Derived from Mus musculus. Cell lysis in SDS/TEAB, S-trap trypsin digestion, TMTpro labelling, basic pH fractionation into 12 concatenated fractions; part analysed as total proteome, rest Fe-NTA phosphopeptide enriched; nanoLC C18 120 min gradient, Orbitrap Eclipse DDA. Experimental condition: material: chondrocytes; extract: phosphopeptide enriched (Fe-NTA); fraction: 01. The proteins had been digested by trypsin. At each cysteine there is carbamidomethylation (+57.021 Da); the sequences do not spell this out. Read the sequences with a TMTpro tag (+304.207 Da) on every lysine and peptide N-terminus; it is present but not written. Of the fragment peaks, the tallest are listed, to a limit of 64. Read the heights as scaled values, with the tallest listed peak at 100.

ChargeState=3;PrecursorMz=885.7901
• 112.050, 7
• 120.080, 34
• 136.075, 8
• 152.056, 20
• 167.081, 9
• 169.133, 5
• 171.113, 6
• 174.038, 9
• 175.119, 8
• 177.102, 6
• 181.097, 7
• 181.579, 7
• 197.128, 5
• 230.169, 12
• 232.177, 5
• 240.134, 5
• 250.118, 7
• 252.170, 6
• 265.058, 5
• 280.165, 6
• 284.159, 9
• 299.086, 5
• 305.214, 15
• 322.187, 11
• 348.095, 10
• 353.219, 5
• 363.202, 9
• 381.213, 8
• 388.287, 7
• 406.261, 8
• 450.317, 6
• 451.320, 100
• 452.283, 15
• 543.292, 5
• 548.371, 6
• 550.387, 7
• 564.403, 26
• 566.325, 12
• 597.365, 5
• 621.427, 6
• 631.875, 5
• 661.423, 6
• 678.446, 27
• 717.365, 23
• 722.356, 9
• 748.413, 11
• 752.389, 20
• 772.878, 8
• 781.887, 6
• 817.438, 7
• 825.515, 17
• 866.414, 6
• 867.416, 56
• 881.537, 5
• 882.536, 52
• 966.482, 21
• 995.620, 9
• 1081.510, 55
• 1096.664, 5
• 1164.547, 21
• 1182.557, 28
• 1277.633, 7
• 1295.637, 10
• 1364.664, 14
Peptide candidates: {"FNGEDVDTIS(ph)PTLGFNIK": "99%"}
Mods: phosphorylation on S10 | Calculated mass: 2654.3490 Da | Precursor error: -0.2 ppm | Bonds covered: 16 of 17 | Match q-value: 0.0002 | Protein match: ADP-ribosylation factor-like protein 2 (Arl2, Q9D0J4) | Protein positions: 36-53 | Protein's organism: Mus musculus | Order not shown by the fragments: G3-E4
Explained peaks:
120.080 imm F
171.113 int. LG
265.058 int. S(ph)P
305.214 tag ion
451.320 y1
452.283 b1
564.403 y2
566.325 b2
597.365 y8++
631.875 y9-H3PO4++
661.423 y3-NH3
678.446 y3
752.389 b4
825.515 y4
867.416 b5
882.536 y5
966.482 b6
995.620 y6
1081.510 b7
1096.664 y7
1164.547 b8-H2O
1182.557 b8
1277.633 b9-H2O
1295.637 b9
1364.664 b10-H3PO4